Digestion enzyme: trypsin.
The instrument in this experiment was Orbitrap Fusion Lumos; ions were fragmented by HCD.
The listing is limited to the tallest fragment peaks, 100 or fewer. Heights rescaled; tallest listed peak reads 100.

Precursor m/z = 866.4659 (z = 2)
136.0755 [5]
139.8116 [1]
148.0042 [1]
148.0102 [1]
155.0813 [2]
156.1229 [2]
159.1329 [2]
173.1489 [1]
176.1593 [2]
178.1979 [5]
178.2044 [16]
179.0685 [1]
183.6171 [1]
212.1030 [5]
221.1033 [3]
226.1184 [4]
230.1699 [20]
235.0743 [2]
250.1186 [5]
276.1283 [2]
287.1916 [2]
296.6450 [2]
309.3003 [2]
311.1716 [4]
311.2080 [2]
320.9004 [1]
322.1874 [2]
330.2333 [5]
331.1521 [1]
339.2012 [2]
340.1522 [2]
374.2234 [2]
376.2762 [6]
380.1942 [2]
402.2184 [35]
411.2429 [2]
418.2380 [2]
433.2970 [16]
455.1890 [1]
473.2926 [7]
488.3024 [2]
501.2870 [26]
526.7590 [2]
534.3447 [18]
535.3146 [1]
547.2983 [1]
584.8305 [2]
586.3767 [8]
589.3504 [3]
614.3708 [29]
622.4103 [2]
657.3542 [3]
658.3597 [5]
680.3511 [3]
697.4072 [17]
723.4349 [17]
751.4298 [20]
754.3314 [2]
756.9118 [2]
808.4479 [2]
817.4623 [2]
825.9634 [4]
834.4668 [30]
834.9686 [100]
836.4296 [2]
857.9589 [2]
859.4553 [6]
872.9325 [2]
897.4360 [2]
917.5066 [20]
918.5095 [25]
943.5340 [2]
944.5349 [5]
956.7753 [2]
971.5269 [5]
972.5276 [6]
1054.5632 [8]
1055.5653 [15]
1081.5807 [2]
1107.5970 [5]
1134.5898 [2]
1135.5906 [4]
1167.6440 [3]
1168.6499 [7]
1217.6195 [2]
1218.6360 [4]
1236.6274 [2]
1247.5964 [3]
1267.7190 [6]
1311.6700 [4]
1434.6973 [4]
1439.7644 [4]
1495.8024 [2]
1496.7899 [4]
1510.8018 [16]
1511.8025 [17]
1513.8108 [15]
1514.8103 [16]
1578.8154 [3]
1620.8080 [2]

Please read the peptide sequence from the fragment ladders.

The precursor at m/z 866.4659 with charge 2+ has a neutral mass of 1730.917 Da.

y series, read from the C-terminus, starting from water plus a proton (19.018):
y1 376.2762: +357.2584 = K(+229.16)
y2 433.2970: +57.0208 = G
y3 534.3447: +101.0477 = T
y4 697.4072: +163.0625 = Y
y5 834.4668: +137.0596 = H
What is left from the last y ion to MH+: 897.46 = a stretch that the mass alone does not identify

We read the b series from the N-terminus, starting from a proton (1.007):
b1 287.1916: +286.1843 = G with the terminal +229.16
b2 402.2184: +115.0268 = D
b3 501.2870: +99.0686 = V
b4 614.3708: +113.0838 = L/I
b5 751.4298: +137.0590 = H

The complement of y 834.4668 lies 147.04 from b 751.4298: M(+15.99)

The assignment is [+229.1629]-GDVLHM[+15.9949]HYTGK[+229.1629], and calculation gives its mass as 1730.918 Da. Telling L from I takes more than these masses.

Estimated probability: 99%
Annotation: imm(Y) 136.08; cleaved tag 230.17; b1 287.19; a2 374.22; y1 376.28; b2 402.22; y2 433.30; a3 473.29; b3 501.29; y3 534.34; a4 586.38; b4 614.37; y4 697.41; a5 723.43; b5 751.43; y5 834.47; precursor-NH3^2 857.96; y6-CH4SO 917.51; b7-CH4SO 971.53; b7-CH4SO iso1 972.53; y7-CH4SO 1054.56; b8-CH4SO 1134.59; y8-CH4SO 1167.64